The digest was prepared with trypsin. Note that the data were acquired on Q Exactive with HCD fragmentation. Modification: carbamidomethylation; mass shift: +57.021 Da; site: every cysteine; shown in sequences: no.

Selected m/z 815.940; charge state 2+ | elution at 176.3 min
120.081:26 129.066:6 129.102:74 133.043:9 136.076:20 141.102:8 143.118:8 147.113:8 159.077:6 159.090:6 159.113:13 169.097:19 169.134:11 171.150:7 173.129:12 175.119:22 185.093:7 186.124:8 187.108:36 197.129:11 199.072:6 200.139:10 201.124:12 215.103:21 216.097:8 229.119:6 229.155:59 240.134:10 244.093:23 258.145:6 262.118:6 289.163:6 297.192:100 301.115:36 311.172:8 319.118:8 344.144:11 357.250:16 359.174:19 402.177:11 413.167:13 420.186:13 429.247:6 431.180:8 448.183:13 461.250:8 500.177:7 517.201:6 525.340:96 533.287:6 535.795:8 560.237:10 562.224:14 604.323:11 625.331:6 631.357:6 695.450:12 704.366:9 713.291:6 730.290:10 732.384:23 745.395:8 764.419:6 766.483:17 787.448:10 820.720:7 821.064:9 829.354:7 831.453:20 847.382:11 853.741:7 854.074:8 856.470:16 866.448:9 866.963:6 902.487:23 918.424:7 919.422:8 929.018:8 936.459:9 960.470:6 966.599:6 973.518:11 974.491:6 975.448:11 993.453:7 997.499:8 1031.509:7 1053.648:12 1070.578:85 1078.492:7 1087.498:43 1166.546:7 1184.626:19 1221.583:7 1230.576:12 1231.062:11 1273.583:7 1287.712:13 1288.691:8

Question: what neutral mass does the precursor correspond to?
In daltons, 1629.865, from (m/z − 1.00728) × 2.

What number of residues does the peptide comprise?
The peptide is 16 residues long.

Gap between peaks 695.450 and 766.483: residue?
The observed gap, 71.033, agrees with the residue mass of alanine (A), 71.037.

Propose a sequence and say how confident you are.
DVESFSTVAGIPAKPL
Conf.: very strong

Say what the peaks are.
229.16: y2; 357.25: y3; 525.34: y5; 695.45: y7; 766.48: y8; 966.60: y10; 215.10: b2; 344.14: b3; 431.18: b4; 993.45: b10; 413.17: b4-H2O; 560.24: b5-H2O; 847.38: b8-H2O; 918.42: b9-H2O; 975.45: b10-H2O; 187.11: a2; 297.19: internal PAK; 120.08: imm F; 919.42: b9-H2O isotope

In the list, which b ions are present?
b2, b3, b4 and b10.

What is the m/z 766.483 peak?
The peak at m/z 766.483 belongs to y8, i.e. the last 8 residues (AGIPAKPL), charge 1+.

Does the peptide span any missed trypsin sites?
No, none.